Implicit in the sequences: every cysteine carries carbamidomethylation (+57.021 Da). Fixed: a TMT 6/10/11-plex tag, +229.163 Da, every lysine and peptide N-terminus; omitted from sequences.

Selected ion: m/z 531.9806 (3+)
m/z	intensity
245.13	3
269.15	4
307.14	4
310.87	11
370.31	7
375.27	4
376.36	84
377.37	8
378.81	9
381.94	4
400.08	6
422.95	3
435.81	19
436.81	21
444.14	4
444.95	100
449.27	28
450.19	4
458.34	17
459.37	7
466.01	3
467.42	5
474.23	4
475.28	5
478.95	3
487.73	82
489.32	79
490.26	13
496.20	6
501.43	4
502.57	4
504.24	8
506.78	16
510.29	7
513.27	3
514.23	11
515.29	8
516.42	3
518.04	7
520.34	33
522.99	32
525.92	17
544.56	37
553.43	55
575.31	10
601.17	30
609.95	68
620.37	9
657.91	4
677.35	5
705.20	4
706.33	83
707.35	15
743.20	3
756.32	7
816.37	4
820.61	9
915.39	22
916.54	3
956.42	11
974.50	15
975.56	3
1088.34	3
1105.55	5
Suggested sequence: VFVMPNGMLK, probability 99%
Modifications: only the fixed ones; Molecular formula: C68[13C]8H126N14[15N]2O16S2; Theoretical neutral mass: 1592.9188 Da; Mass error: +0.7 ppm; Intensity explained: 67%; Backbone bonds with an ion: 6 of 9; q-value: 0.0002; From protein: Proteasome activator complex subunit 3 (Psme3, P61290); Protein positions: 101-110; Species: Mus musculus
Annotation:
ion	m/z
y1	376.36
y2	489.32
y2^2	245.13
y3	620.37
y3^2	310.87
y4	677.35
y6^2	444.95
y7^2	510.29
b3	575.31
b4	706.33
b7	974.50
b7^2	487.73
b8	1105.55
b8^2	553.43
b9^2	609.95
b2-H2O	458.34
b7-H2O	956.42
b8-H2O^2	544.56
prec-H2O^3	525.92
y1 M+1	377.37
y2 M+1	490.26
b4 M+1	707.35
b7 M+1	975.56

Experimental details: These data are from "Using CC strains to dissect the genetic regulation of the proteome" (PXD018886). The sample derives from Mus musculus. Conditions of this sample: material: liver; strain: Collaborative Cross inbred strains (mixed); mixed: 10 Collaborative Cross mice of both sexes plus pooled reference channel. Proteolysis was carried out with trypsin. Precursors were fragmented using CID; instrument: Orbitrap Fusion Lumos. Low-resolution MS/MS; allow 0.5 m/z on fragment masses.